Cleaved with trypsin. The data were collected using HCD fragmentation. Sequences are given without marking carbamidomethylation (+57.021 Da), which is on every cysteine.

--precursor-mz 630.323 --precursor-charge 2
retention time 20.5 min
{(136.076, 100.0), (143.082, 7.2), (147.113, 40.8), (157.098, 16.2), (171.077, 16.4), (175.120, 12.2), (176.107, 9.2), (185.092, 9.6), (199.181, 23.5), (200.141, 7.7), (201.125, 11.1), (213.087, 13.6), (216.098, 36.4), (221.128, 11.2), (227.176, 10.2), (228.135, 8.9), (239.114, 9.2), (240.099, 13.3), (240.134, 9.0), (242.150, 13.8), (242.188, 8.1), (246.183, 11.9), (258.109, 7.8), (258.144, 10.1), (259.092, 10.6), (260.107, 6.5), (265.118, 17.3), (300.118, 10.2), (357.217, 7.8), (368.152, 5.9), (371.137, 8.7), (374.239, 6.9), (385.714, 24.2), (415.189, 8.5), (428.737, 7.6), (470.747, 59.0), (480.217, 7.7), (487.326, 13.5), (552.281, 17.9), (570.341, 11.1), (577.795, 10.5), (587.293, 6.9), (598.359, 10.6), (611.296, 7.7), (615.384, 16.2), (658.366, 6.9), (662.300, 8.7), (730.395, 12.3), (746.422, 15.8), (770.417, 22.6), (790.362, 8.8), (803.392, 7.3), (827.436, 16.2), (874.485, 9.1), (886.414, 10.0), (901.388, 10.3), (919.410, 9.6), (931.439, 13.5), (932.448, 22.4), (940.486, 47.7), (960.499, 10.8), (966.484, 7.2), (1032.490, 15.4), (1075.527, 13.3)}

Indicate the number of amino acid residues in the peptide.
Length: 10 residues.

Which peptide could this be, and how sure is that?
* EQQQMQIQVK (prob. 0.99)

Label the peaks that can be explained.
147.113 [y1+]; 615.384 [y5+]; 746.422 [y6+]; 487.326 [y4+]; 240.099 [b2-H2O+]; 246.183 [y2+]; 598.359 [y5-NH3+]; 886.414 [b7+]; 874.485 [y7+]; 258.109 [b2+]; 357.217 [y3-NH3+]; 374.239 [y3+]

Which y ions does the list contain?
y1, y2, y3, y4, y5, y6 and y7.

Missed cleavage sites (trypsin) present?
No site was missed.